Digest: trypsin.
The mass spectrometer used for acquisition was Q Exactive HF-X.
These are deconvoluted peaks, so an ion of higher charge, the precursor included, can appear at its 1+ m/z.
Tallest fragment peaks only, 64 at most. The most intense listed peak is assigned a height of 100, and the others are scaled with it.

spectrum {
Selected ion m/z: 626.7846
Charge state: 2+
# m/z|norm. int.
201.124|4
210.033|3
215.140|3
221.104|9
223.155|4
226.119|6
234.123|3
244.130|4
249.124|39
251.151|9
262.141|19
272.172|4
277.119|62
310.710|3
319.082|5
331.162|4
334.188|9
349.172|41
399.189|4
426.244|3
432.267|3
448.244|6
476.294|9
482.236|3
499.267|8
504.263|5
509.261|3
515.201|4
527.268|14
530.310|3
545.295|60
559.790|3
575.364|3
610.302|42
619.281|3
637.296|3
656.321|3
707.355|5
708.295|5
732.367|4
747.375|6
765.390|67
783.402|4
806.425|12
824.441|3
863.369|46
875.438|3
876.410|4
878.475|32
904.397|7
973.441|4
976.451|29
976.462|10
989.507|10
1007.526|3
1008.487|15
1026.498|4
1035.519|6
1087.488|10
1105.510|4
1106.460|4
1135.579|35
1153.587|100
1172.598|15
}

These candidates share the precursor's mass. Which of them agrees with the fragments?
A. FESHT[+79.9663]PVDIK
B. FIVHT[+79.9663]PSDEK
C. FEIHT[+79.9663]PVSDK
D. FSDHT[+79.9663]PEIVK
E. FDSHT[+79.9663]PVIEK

(C)
b and y ions matched in the spectrum: 4 for A, 2 for B, 11 for C, 2 for D and 2 for E.

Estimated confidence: 99%
Peak labels: internal IH-CO at 223.155 | y2-H2O at 244.130 | a2 at 249.124 | internal IH at 251.151 | y2 at 262.141 | b2 at 277.119 | internal HT[+79.9663] at 319.082 | y3-H2O at 331.162 | y3 at 349.172 | internal PVSD at 399.189 | y4 at 448.244 | a4 at 499.267 | y9-H3PO4 2+ at 504.263 | internal HT[+79.9663]PV at 515.201 | b4 at 527.268 | y5 at 545.295 | b5-H3PO4 at 610.302 | b6-H3PO4 at 707.355 | y6-H2O at 708.295 | y7-H3PO4 at 765.390 | b7-H3PO4 at 806.425 | y7 at 863.369 | a7 at 876.410 | y8-H3PO4 at 878.475 | b7 at 904.397 | y8 at 976.451 | y9-H3PO4 at 1007.526 | b9-H3PO4 at 1008.487 | y9-H2O at 1087.488 | y9 at 1105.510 | b9 at 1106.460